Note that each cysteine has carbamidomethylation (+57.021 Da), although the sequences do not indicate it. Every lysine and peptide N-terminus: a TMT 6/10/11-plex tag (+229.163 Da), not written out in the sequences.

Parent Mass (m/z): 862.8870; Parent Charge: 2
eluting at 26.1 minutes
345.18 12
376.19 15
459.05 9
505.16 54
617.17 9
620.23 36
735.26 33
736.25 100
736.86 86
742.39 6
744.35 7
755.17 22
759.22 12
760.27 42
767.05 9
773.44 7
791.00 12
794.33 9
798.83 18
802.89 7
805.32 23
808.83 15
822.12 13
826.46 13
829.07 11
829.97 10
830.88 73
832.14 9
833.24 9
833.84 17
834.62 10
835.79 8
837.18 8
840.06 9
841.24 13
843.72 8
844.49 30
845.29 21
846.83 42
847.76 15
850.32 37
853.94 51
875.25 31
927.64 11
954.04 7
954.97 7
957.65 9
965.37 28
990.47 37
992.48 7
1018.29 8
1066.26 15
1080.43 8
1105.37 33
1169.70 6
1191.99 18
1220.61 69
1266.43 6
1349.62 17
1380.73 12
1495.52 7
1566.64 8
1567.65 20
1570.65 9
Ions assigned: y2 at 505.16; precursor-H2O²⁺ at 853.94; b4 at 760.27; b6 at 990.47; y5 at 850.32; y3 at 620.23; y4 at 735.26; b7 at 1105.37; b5 at 875.25; y6 at 965.37; y1 at 376.19; b1 at 345.18; y5-NH3 at 833.24; b2 at 459.05; a3 at 617.17; y7 at 1080.43; b4-H2O at 742.39; y8 at 1266.43
Top hit: DNWDDDDDEK [secure]
Calculated monoisotopic mass: 1723.7579 Da
Explained intensity: 34%
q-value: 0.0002
Source protein: Eukaryotic translation initiation factor 3 subunit J (EIF3J, O75822)
Species: Homo sapiens
Precursor neutral mass: 1723.759 Da

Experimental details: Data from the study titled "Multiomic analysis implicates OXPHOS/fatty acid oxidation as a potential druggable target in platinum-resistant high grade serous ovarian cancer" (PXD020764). Taxon: Homo sapiens. Paired high grade serous ovarian cancer cell lines taken from three patients before and after acquiring platinum resistance were treated with carboplatin (8 and 24 hours) or vehicle, in biological triplicate, and profiled by multiomics to find pathways linked to resistance. These runs are the acetylome of the cell lines, multiplexed as six TMT-10plex groups, each with a pooled bridge channel. Experimental condition: material: cells; health: high grade serous ovarian cancer; extract: acetyl-lysine peptide enrichment (acetylome); multiplexed conditions: cell line pairs (platinum-sensitive and resistant), carboplatin 8 h, 24 h or vehicle, plus bridge channel. Enzyme: trypsin. Peptides were fragmented with CID and the spectra were recorded on Orbitrap Fusion. The fragment scans are low resolution (about ±0.5 m/z).